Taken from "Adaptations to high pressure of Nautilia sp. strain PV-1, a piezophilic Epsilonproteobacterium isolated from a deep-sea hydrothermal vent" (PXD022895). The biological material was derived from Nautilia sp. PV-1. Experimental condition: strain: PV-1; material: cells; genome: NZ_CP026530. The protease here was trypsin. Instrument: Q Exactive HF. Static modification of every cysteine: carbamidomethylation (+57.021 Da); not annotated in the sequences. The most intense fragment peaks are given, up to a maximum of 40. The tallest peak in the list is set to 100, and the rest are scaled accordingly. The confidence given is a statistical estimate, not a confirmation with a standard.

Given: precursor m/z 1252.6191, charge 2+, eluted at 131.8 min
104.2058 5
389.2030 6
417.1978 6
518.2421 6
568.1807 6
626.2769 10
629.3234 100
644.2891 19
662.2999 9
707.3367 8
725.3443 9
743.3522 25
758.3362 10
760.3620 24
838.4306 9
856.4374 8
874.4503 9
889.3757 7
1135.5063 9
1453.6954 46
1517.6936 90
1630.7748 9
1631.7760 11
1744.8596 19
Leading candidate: TTDVTGSVILPEGVEM[Oxidation]VMPGDNVK (highly likely, 90%)
Mass error: +2.0 ppm
Protein match: Elongation factor Tu (tuf, B9L7I8)
Protein positions: 340-363
Precursor neutral mass: 2503.224 Da
Order not fixed by the main ion series: T1-V4, G6-S7, V8-I9, P11-V14, E15-V17, P19-K24
Labelled peaks: y6 (629.3234), y7 (760.3620), y10 (1135.5063), y14 (1517.6936), y15 (1630.7748), b4 (417.1978), b5 (518.2421), b7 (662.2999), b9 (874.4503), b17 (1744.8596), y14-64 (1453.6954), b7-18 (644.2891), b8-18 (743.3522), b9-18 (856.4374), a4 (389.2030), y15 isotope (1631.7760)